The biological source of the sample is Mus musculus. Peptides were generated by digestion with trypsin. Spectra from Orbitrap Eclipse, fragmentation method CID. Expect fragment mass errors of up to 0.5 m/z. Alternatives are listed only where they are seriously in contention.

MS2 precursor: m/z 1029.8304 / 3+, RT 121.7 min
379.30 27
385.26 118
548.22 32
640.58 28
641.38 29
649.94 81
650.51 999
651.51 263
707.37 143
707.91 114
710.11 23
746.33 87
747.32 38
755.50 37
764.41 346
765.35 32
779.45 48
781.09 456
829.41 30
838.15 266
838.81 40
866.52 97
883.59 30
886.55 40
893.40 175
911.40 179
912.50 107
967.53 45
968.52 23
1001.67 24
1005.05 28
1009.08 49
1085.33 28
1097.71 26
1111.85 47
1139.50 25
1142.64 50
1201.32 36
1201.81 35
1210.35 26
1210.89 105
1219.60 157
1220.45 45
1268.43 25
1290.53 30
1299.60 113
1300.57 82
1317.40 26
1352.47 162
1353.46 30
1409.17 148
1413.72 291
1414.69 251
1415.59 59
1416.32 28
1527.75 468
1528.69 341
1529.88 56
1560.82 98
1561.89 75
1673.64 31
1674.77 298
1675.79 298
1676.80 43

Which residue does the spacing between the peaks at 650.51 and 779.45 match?
Subtraction gives 128.94, which matches the residue mass of glutamate (E) (129.04).

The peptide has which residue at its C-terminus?
R, arginine.

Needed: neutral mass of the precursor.
First m/z − 1.00728, then × 3: 3086.469 Da.

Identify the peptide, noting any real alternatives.
[TMTpro]-TSFDQDSDVDIFPSDFTSEPPALPR, 0.99

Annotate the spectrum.
y3 (385.26); y12-H2O^2 (649.94); y6 (650.51); y6+i (651.51); y13^2 (707.37); b4 (755.50); b11^2 (764.41); y7 (779.45); y14^2 (781.09); b12^2 (838.15); y8 (866.52); b5 (883.59); y9 (967.53); y9+i (968.52); b19^2 (1219.60); b9 (1299.60); b9+i (1300.57); b22^2 (1352.47); y13 (1413.72); b11 (1527.75); b11+i (1528.69); y14 (1560.82); y14+i (1561.89); b12 (1674.77); b12+i (1675.79)

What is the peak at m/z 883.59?
The peak at m/z 883.59 is b5: the first 5 residues (TSFDQ), charge 1+.

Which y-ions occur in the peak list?
y3, y6, y7, y8, y9, y13 and y14.